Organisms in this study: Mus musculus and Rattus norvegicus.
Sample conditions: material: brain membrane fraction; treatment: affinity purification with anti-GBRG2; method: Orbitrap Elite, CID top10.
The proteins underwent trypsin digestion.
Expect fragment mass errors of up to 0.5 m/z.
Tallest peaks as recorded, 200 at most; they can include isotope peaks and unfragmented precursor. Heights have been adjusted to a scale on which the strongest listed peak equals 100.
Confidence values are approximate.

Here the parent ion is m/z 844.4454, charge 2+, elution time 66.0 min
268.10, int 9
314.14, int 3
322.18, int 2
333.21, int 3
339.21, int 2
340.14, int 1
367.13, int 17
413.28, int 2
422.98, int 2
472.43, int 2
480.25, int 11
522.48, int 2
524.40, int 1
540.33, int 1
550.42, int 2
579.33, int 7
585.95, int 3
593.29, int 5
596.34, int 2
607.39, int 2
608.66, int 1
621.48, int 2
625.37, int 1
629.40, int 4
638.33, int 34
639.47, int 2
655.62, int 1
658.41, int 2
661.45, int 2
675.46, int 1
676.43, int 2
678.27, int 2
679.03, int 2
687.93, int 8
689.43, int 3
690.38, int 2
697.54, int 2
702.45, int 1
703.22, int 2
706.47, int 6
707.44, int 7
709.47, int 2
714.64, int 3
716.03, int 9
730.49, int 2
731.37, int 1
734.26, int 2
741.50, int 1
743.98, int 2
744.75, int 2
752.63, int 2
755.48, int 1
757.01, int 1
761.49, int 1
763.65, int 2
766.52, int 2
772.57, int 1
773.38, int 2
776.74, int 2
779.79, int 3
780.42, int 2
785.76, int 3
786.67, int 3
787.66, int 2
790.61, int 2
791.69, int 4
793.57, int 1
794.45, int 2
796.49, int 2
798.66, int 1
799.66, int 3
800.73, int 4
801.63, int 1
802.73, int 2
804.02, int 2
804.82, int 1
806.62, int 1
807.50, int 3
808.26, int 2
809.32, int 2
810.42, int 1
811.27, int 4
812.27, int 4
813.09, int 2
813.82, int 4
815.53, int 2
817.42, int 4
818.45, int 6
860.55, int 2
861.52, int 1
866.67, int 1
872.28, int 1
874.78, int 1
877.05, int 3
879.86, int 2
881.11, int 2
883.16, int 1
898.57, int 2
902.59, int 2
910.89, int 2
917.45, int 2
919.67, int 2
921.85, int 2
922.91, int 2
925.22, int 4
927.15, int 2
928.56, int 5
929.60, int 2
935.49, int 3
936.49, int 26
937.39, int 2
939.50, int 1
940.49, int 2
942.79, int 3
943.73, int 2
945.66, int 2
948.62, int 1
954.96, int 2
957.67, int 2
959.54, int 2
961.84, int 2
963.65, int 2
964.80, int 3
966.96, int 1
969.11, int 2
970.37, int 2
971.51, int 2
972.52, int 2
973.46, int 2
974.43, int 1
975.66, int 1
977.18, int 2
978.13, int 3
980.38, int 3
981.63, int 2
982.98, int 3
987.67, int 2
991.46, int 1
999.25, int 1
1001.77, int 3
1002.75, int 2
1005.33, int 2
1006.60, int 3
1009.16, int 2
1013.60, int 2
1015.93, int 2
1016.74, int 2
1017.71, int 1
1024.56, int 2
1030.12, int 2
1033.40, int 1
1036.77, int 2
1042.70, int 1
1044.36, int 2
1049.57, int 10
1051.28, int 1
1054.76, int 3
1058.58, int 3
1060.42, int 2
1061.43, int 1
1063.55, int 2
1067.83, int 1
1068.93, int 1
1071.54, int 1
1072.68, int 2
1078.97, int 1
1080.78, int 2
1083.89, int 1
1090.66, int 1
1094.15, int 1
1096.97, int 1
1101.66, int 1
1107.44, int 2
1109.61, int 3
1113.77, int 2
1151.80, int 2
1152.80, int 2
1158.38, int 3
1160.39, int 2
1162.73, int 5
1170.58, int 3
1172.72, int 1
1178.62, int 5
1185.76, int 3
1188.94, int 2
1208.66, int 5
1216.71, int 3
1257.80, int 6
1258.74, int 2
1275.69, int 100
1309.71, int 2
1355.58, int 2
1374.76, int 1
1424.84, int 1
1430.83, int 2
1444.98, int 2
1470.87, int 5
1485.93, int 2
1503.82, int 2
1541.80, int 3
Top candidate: [+27.9949]-ALTVPELTQQVFDAK
Chance of being right: 75%
Close rivals: ALT[+27.9949]VPELTQQVFDAK, 15%
Peak annotations, assuming the first: 314.14 -> b_3, 333.21 -> y_3, 413.28 -> b_4, 480.25 -> y_4, 579.33 -> y_5, 638.33 -> y_11++, 687.93 -> y_12++, 689.43 -> y_6-H2O, 707.44 -> y_6, 817.42 -> y_7-H2O, 818.45 -> y_7-NH3, 936.49 -> y_8, 937.39 -> y_8 M+1, 1049.57 -> y_9, 1109.61 -> b_10, 1178.62 -> y_10, 1208.66 -> b_11, 1275.69 -> y_11, 1470.87 -> b_13, 1541.80 -> b_14